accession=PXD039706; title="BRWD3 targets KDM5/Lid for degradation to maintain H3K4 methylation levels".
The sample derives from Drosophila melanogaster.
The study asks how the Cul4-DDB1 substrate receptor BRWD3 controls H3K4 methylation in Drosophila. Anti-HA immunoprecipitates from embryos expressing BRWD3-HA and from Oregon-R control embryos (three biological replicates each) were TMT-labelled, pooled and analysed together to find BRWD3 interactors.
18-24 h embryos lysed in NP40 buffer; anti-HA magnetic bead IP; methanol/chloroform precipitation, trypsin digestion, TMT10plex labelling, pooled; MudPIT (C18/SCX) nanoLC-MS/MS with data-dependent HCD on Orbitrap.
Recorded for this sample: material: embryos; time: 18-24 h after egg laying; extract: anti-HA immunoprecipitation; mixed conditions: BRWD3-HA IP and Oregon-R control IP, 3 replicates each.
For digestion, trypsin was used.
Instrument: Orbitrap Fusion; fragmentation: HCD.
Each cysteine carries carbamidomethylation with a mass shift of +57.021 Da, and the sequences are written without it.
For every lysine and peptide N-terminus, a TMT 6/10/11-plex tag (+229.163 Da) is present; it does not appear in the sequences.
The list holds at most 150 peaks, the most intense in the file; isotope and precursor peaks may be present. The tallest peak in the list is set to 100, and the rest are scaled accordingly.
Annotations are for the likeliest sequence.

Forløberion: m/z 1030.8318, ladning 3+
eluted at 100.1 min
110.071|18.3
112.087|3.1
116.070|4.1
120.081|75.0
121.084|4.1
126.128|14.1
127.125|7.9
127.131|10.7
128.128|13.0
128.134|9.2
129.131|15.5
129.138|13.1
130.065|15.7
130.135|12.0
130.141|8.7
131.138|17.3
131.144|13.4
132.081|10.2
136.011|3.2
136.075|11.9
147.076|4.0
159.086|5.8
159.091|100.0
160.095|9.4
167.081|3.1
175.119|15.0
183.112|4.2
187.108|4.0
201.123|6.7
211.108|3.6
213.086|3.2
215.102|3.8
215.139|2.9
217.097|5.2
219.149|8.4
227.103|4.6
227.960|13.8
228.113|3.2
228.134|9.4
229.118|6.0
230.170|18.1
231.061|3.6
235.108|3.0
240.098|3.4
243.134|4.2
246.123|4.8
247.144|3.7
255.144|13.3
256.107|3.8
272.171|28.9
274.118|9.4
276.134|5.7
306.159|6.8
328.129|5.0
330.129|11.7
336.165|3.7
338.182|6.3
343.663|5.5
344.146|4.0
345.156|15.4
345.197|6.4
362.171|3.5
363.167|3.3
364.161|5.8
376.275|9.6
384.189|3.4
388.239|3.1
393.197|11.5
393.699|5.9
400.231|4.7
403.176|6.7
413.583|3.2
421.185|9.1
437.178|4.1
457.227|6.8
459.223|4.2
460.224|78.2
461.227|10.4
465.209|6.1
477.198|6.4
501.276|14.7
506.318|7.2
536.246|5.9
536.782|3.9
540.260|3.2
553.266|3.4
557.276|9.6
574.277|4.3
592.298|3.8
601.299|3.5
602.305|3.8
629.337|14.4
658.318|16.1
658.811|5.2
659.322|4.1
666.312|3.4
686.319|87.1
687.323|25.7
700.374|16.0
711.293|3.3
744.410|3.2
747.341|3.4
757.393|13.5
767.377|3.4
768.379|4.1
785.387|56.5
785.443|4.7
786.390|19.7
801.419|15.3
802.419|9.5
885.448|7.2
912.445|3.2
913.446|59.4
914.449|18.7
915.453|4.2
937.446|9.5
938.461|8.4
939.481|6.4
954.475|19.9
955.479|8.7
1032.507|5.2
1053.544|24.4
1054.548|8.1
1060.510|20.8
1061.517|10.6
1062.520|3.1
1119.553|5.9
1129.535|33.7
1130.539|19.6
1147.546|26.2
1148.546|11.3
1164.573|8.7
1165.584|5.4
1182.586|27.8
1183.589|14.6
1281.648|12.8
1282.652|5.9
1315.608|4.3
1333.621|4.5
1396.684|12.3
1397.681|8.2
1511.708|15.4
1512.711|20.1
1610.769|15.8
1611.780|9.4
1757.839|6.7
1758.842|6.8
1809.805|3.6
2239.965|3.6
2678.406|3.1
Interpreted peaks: 110.071 imm H | 112.087 imm R-17 | 120.081 imm F | 121.084 imm F iso1 | 126.128 reporter ion | 127.125 reporter ion | 127.131 reporter ion | 128.128 reporter ion | 128.134 reporter ion | 129.131 reporter ion | 129.138 reporter ion | 130.135 reporter ion | 130.141 reporter ion | 131.138 reporter ion | 131.144 reporter ion | 159.091 imm W | 160.095 imm W iso1 | 175.119 y_1 | 187.108 internal VD-28 | 201.123 internal EV-28 | 211.108 internal EV-18 | 213.086 internal DP | 215.102 internal VD | 217.097 internal FS-18 | 219.149 internal FV-28 | 227.103 internal PE | 228.134 internal VQ | 229.118 internal EV | 230.170 intact tag | 231.061 internal DD | 235.108 internal FS | 246.123 internal SW-28 | 247.144 internal FV | 255.144 y_2-17 | 256.107 internal SW-18 | 272.171 y_2 | 274.118 internal SW | 276.134 internal QF | 330.129 internal VDD | 344.146 internal DVE | 345.156 internal QFS-18 | 345.197 b_1 | 362.171 internal FVD | 363.167 internal QFS | 400.231 y_3 | 403.176 internal FSW-18 | 421.185 internal FSW | 460.224 b_2 | 461.227 b_2 iso1 | 477.198 internal FVDD | 501.276 y_4 | 557.276 b_3 | 601.299 internal PEVQF | 629.337 y_5 | 686.319 b_4 | 687.323 b_4 iso1 | 700.374 y_6 | 757.393 a_5 | 767.377 b_5-18 | 785.387 b_5 | 786.390 b_5 iso1 | 801.419 y_7 | 802.419 y_7 iso1 | 885.448 a_6 | 913.446 b_6 | 914.449 b_6 iso1 | 915.453 b_6 iso2 | 937.446 y_8-17 | 954.475 y_8 | 955.479 y_8 iso1 | 1053.544 y_9 | 1054.548 y_9 iso1 | 1060.510 b_7 | 1061.517 b_7 iso1 | 1062.520 b_7 iso2 | 1119.553 a_8 | 1129.535 b_8-18 | 1130.539 b_8-18 iso1 | 1147.546 b_8 | 1148.546 b_8 iso1 | 1164.573 y_10-18 | 1165.584 y_10-18 iso1 | 1182.586 y_10 | 1183.589 y_10 iso1 | 1281.648 y_11 | 1282.652 y_11 iso1 | 1315.608 b_9-18 | 1333.621 b_9 | 1396.684 y_12 | 1397.681 y_12 iso1 | 1511.708 y_13 | 1512.711 y_13 iso1 | 1610.769 y_14 | 1611.780 y_14 iso1 | 1757.839 y_15 | 1758.842 y_15 iso1 | 1809.805 b_13
Leading candidate: DDPEVQFSWFVDDVEVH[Oxidation]TAQTQPR
Assignment confidence: 0.90
Formula: C134[13C]4H201N34[15N]O46; Calculated mass: 3089.4569 Da; Precursor error: +5.4 ppm; Neutral mass: 3089.474 Da; Order not fixed by the main ion series: none